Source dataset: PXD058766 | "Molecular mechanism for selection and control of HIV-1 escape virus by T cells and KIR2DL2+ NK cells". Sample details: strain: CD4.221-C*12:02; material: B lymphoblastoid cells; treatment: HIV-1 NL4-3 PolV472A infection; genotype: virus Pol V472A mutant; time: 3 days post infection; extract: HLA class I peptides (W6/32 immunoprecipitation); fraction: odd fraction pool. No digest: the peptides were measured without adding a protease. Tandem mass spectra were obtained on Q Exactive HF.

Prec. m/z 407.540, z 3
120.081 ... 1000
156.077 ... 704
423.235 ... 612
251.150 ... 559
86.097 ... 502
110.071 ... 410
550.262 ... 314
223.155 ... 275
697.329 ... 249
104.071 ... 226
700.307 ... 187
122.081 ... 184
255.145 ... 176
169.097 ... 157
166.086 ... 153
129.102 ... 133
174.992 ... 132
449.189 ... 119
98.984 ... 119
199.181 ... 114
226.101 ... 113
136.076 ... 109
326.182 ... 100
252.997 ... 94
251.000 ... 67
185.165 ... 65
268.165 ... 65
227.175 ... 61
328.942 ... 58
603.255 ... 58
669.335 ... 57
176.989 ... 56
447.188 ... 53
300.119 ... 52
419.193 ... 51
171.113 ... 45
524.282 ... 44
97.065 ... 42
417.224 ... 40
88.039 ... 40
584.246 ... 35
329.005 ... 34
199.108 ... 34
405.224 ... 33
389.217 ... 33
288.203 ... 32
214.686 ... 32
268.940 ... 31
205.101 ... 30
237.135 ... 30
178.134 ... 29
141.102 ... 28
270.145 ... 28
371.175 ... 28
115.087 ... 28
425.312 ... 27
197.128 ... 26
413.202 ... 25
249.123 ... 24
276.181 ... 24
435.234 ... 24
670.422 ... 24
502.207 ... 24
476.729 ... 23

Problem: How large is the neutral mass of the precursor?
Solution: First m/z − 1.00728, then × 3: 1219.598 Da.

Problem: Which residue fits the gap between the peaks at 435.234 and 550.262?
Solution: Between the peaks lies a gap of 115.028, matching aspartate (D), for which the residue mass is 115.027.

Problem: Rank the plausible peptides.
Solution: HLPSDFTPAVH 99%

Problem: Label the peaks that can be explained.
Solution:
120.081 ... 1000 [imm F]
156.077 ... 704 [y1+]
423.235 ... 612 [y4+]
251.150 ... 559 [b2+]
86.097 ... 502 [imm L/I]
110.071 ... 410 [imm H]
550.262 ... 314 [b5+]
223.155 ... 275 [a2+]
697.329 ... 249 [b6+]
104.071 ... 226 [none]
700.307 ... 187 [none]
122.081 ... 184 [none]
255.145 ... 176 [y2+]
169.097 ... 157 [internal-PA]
166.086 ... 153 [none]
129.102 ... 133 [none]
174.992 ... 132 [none]
449.189 ... 119 [none]
98.984 ... 119 [none]
199.181 ... 114 [none]
226.101 ... 113 [none]
136.076 ... 109 [none]
326.182 ... 100 [y3+]
252.997 ... 94 [none]
251.000 ... 67 [none]
185.165 ... 65 [none]
268.165 ... 65 [internal-PAV]
227.175 ... 61 [none]
328.942 ... 58 [none]
603.255 ... 58 [none]
669.335 ... 57 [a6+]
176.989 ... 56 [none]
447.188 ... 53 [internal-PSDF]
300.119 ... 52 [internal-PSD]
419.193 ... 51 [none]
171.113 ... 45 [internal-AV]
524.282 ... 44 [y5+]
97.065 ... 42 [none]
417.224 ... 40 [b4-H2O+]
88.039 ... 40 [imm D]
584.246 ... 35 [none]
329.005 ... 34 [none]
199.108 ... 34 [internal-TP]
405.224 ... 33 [y4-H2O+]
389.217 ... 33 [none]
288.203 ... 32 [none]
214.686 ... 32 [none]
268.940 ... 31 [none]
205.101 ... 30 [none]
237.135 ... 30 [y2-H2O+]
178.134 ... 29 [none]
141.102 ... 28 [internal-PA-CO]
270.145 ... 28 [internal-TPA]
371.175 ... 28 [none]
115.087 ... 28 [none]
425.312 ... 27 [none]
197.128 ... 26 [none]
413.202 ... 25 [internal-LPSD]
249.123 ... 24 [internal-FT]
276.181 ... 24 [none]
435.234 ... 24 [b4+]
670.422 ... 24 [none]
502.207 ... 24 [none]
476.729 ... 23 [y9-H2O++]

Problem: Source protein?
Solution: Hemoglobin subunit alpha (HBA, P01966, Bos taurus), residues 113 to 123.

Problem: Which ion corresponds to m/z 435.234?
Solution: The peak at m/z 435.234 belongs to b4+, i.e. the first 4 residues (HLPS), charge 1+.

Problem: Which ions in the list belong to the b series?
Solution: b2, b4, b5 and b6.